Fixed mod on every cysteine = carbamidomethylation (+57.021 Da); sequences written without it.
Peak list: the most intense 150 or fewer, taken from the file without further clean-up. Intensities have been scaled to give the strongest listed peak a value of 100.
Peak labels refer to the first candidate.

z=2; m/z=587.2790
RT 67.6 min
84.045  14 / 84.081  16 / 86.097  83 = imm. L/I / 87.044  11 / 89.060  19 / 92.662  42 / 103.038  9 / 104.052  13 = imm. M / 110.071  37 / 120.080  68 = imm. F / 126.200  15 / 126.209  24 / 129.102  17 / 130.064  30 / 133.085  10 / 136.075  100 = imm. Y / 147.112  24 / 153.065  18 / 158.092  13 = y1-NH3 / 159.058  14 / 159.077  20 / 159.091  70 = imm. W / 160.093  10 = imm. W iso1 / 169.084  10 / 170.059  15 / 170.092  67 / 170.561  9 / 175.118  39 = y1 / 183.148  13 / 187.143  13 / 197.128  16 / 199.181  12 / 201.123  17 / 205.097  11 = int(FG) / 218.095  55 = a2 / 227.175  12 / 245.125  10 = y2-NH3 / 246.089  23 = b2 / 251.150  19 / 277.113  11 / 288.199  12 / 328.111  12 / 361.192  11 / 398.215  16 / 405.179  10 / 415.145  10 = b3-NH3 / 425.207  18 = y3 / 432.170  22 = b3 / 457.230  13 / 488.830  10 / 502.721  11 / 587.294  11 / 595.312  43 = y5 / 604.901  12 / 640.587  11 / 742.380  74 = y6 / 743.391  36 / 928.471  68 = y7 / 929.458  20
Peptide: NMWFGLYSR, probability 99%
Modified residues: none
Mass error: -0.2 ppm
Intensity explained: 50%
Bonds covered: 5 of 8
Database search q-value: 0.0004
Protein match: Uridylate-specific endoribonuclease (ENDOU, P21128)
Protein positions: 265-273
Species: Homo sapiens

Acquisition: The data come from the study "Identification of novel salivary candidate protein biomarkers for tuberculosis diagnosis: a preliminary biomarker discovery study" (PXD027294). The sample was obtained from Homo sapiens. Conditions of this sample: material: saliva. The sample was digested using trypsin. Fragmentation by HCD; spectra measured on Q Exactive.